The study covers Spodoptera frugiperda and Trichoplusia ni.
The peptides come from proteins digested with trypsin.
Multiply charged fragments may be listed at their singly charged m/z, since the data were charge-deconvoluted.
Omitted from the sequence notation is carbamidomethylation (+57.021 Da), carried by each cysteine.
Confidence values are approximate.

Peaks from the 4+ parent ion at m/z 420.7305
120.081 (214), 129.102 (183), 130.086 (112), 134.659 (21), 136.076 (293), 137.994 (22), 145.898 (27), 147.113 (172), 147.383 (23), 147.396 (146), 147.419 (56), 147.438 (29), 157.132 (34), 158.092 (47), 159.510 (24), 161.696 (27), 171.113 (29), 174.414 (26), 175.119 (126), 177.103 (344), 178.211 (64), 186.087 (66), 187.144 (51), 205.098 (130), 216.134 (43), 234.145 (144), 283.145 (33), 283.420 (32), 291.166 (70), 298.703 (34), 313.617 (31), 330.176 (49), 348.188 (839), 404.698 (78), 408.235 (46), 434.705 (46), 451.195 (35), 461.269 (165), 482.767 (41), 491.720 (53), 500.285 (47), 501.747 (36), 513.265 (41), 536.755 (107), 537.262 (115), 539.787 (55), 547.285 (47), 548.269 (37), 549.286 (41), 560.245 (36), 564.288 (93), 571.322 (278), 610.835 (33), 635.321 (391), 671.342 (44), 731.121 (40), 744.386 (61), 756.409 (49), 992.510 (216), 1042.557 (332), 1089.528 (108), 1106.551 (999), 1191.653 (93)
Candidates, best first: {"NALHM(ox)RPGVNIIGGSK": "firm"}
PTMs: oxidation on M5; Formula: C71H122N24O21S; Precursor mass error: -0.5 ppm; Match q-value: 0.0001; Neutral mass: 1678.893 Da
Assigned peaks: 147.113 (y1), 234.145 (y2), 291.166 (y3), 348.188 (y4), 461.269 (y5), 186.087 (b2), 992.510 (b9), 1106.551 (b10), 129.102 (y1-H2O), 130.086 (y1-NH3), 216.134 (y2-H2O), 330.176 (y4-H2O), 1042.557 (b10-CH4SO), 1089.528 (b10-NH3), 158.092 (a2), 171.113 (IG internal)